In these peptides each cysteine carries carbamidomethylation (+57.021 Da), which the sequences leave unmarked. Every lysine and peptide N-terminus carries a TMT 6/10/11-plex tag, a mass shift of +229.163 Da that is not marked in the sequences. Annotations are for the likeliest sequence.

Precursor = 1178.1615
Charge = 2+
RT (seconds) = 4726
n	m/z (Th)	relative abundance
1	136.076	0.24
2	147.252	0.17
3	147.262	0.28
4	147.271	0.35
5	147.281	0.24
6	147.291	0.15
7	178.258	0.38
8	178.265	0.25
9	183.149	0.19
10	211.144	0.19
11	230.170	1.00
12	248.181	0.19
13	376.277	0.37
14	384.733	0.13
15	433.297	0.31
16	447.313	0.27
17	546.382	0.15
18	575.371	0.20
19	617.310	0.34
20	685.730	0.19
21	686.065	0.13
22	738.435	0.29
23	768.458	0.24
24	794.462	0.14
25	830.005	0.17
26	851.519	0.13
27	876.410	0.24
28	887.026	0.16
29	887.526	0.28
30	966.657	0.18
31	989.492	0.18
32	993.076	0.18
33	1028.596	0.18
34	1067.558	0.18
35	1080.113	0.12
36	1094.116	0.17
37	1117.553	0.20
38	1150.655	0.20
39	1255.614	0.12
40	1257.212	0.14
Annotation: y1 +K (376.277); y2 +G (433.297); y3 +I (546.382); b4 (617.310); b6 +MQ (876.410); b7 +L (989.492); b8 +Q (1117.553); intact tag (230.170)
Shortlist:
1. GTNDMQLQHVIETLIGK 90%
Formula: C97[13C]8H177N25[15N]2O31S
Error: +2.2 ppm
From protein: T-complex protein 1 subunit epsilon (Cct5, G3H7K5)
Measured neutral mass: 2354.308 Da
Likely interfering peptide: RVPADTFTALKNPNAMLVNLEEPLASTYQDVLYQAK [z=4] - y2 (447.313); y3 (575.371); y4 (738.435); b5 (768.458); y5 (851.519)

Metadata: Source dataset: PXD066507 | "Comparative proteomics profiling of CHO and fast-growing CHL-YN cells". The sample under study is from Cricetulus griseus. Experimental condition: tmt channels: CHO-K1-IgG cells, CHL-YN-IgG cells, lung tissue (triplicates); fraction: 24. The enzyme used for digestion was trypsin. Spectra were acquired by HCD fragmentation; the instrument was Orbitrap Fusion Lumos.